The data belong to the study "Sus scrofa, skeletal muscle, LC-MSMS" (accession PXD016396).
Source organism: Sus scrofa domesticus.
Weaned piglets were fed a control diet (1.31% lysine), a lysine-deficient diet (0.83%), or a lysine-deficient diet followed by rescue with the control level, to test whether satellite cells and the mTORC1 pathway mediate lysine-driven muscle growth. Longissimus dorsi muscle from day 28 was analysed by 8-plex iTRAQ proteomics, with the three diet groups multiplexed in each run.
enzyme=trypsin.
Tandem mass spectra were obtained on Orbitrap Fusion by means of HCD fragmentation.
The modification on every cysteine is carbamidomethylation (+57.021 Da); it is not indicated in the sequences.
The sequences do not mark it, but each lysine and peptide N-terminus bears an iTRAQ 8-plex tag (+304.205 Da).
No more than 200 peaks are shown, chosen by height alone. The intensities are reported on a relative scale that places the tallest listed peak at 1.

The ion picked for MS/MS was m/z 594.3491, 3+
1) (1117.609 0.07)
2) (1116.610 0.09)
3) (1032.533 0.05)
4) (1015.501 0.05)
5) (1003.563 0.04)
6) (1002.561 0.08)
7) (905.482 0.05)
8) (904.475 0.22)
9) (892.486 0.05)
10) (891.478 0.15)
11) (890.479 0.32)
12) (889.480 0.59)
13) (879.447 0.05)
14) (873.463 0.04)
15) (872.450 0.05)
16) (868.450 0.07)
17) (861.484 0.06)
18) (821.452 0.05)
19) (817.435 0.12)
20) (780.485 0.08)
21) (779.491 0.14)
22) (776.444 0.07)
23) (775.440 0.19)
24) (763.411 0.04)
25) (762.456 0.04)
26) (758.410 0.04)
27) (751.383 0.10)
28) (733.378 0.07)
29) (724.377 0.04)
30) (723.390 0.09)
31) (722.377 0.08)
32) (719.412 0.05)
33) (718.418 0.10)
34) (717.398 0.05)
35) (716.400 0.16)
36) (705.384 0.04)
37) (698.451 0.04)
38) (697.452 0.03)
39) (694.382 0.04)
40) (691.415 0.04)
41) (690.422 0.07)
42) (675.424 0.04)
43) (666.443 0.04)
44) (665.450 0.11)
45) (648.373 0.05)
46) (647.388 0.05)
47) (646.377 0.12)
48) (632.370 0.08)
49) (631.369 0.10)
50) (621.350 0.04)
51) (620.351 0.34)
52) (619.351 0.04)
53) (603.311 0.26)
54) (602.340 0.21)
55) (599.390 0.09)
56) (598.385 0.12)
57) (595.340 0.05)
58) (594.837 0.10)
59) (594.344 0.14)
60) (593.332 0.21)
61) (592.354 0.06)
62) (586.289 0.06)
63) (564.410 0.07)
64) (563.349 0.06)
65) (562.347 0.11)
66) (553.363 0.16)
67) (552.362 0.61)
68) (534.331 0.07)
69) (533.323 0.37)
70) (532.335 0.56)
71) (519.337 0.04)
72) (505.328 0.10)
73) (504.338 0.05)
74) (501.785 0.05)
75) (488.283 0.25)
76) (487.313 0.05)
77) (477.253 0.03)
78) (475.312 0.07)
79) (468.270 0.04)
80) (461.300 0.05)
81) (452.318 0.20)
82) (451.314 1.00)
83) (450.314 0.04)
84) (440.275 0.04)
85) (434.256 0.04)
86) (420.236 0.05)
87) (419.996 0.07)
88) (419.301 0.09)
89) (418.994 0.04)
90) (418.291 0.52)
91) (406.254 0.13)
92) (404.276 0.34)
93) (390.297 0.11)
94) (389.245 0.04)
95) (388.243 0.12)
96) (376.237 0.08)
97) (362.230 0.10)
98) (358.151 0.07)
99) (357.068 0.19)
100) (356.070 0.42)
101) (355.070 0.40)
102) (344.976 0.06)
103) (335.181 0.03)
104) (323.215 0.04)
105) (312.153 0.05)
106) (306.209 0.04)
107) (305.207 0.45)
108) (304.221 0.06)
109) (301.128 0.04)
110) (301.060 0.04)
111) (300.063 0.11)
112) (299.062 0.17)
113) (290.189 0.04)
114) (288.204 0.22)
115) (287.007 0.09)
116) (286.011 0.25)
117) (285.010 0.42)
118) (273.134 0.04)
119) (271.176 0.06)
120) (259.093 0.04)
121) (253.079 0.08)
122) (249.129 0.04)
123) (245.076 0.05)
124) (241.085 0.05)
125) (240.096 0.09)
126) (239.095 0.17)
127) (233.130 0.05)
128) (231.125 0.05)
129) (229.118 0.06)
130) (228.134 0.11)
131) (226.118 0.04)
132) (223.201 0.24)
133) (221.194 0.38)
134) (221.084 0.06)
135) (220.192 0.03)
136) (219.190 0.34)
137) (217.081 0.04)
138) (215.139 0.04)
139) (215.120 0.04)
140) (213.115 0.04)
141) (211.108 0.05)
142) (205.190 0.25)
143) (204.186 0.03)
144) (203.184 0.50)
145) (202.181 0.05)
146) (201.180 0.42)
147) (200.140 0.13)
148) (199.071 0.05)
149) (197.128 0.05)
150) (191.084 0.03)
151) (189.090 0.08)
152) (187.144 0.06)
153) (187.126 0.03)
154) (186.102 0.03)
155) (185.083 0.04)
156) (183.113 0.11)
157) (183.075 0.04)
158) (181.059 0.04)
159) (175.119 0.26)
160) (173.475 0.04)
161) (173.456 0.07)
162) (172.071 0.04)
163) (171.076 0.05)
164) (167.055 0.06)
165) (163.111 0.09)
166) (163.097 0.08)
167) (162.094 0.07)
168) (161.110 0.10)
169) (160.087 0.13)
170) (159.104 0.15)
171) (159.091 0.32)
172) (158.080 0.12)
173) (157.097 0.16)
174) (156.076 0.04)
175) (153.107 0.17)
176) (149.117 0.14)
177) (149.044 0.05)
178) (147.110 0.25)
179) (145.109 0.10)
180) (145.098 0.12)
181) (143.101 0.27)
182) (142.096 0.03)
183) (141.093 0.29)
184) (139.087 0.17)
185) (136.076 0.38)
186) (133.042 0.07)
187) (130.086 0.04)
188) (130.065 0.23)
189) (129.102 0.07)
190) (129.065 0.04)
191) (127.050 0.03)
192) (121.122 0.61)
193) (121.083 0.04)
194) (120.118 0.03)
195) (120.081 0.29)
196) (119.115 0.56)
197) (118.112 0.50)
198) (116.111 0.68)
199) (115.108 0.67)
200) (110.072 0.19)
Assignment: INWGNINITK (0.99)
Calculated monoisotopic mass: 1780.0457 Da | Explained intensity: 33% | Cleavages seen: 9 of 9 | Neutral mass: 1780.025 Da | Cleavage: one end was not made by the enzyme | Residues the ladder does not order: none
Peak labels:
- 115.108: tag reporter
- 116.111: tag reporter
- 118.112: tag reporter
- 119.115: tag reporter
- 120.118: tag reporter
- 121.122: tag reporter
- 159.091: immonium W
- 358.151: internal-NWG
- 390.297: a1
- 418.291: b1
- 451.314: y1
- 452.318: y1 isotope
- 504.338: a2
- 532.335: b2
- 552.362: y2
- 553.363: y2 isotope
- 665.450: y3
- 690.422: a3
- 718.418: b3
- 758.410: b4-NH3
- 762.456: y4-NH3
- 775.440: b4
- 776.444: b4 isotope
- 779.491: y4
- 861.484: a5
- 872.450: b5-NH3
- 889.480: b5
- 890.479: b5 isotope
- 891.478: b5 2nd isotope
- 892.486: b5 3rd isotope
- 1002.561: b6
- 1003.563: b6 isotope
- 1116.610: b7
- 1117.609: b7 isotope